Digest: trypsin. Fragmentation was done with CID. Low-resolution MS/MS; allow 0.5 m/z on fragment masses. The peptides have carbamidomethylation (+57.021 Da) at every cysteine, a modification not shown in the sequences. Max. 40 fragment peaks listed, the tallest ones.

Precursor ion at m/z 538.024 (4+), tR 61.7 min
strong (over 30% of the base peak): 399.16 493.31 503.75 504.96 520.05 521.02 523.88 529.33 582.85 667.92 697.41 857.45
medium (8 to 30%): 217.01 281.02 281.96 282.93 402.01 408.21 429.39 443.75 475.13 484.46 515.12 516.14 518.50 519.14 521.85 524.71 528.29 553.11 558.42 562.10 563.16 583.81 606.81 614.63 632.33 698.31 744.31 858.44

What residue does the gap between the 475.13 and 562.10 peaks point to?
Difference 86.97, in line with serine (S) (residue mass 87.03).

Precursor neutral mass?
2148.067 Da; that is (m/z − 1.00728) times 4.

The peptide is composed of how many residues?
22 amino acid residues.

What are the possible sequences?
RGTGGVDTAAVGAVFDISNADR
Assignment confidence: 0.99
Runners-up: -

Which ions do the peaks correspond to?
- b9(2+), 408.21
- b10(2+), 443.75
- y4, 475.13
- b11-18(2+), 484.46
- b11(2+), 493.31
- b6, 528.29
- y5, 562.10
- y11(2+), 582.85
- b14(2+), 606.81
- y12(2+), 632.33
- y13(2+), 667.92
- b8, 744.31

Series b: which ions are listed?
b6, b8, b9, b10, b11 and b14.